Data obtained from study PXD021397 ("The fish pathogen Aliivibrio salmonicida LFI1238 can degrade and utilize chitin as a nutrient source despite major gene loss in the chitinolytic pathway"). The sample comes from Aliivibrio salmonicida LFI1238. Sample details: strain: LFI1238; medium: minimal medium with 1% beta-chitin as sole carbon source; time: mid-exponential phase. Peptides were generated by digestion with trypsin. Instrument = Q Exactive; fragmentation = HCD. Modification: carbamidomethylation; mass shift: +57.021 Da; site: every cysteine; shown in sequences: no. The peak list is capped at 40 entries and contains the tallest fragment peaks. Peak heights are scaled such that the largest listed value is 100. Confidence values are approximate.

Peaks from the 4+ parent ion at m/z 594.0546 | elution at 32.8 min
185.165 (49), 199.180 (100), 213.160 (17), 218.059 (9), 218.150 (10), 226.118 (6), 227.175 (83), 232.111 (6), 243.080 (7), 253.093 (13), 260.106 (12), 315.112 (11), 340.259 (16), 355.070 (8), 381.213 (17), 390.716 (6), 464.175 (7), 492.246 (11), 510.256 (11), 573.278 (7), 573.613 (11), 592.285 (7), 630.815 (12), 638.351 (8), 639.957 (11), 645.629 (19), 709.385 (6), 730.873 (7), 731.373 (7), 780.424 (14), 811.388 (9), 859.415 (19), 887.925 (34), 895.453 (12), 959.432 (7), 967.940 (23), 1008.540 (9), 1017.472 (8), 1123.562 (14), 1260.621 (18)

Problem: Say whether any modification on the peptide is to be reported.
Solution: Modifications to report: none.

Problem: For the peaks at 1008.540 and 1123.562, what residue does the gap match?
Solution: The step is 115.022; aspartate (D) has residue mass 115.027 and matches it.

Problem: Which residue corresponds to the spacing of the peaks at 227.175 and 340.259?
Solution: The spacing of 113.084 matches leucine or isoleucine (L/I), whose residue mass is 113.084.

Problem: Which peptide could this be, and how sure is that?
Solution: LLIVCGPCSIHDIDAAKEYAK - confident, 99%

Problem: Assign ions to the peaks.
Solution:
- a2, 199.180
- b2, 227.175
- int. IV-CO, 185.165
- y16^2, 887.925
- y17^2, 967.940
- y15^2, 859.415
- y17^3, 645.629
- y11, 1260.621
- y3, 381.213
- int. IV, 213.160
- b3, 340.259
- y7, 780.424
- y10, 1123.562
- int. HD, 253.093
- y8, 895.453
- int. VC, 260.106
- y11^2, 630.815
- y4-H2O, 492.246
- y4, 510.256
- int. CGP, 315.112
- y15^3 iso1, 573.613
- y2, 218.150
- int. CG, 218.059
- y9, 1008.540
- y5, 638.351
- y18^2, 1017.472
- y16^3, 592.285
- y15^3, 573.278
- y13^2 iso1, 731.373
- y13^2, 730.873
- y17-NH3^2, 959.432
- y7^2, 390.716
- y6, 709.385
- int. VC-CO, 232.111

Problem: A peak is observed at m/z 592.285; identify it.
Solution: Ion y16^3 is the peak at m/z 592.285: the last 16 residues (GPCSIHDIDAAKEYAK), charge 3+.

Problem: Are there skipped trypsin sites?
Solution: Yes: after K17 (1 in all).

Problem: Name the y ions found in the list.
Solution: y2, y3, y4, y5, y6, y7, y8, y9, y10, y11, y13, y15, y16, y17 and y18.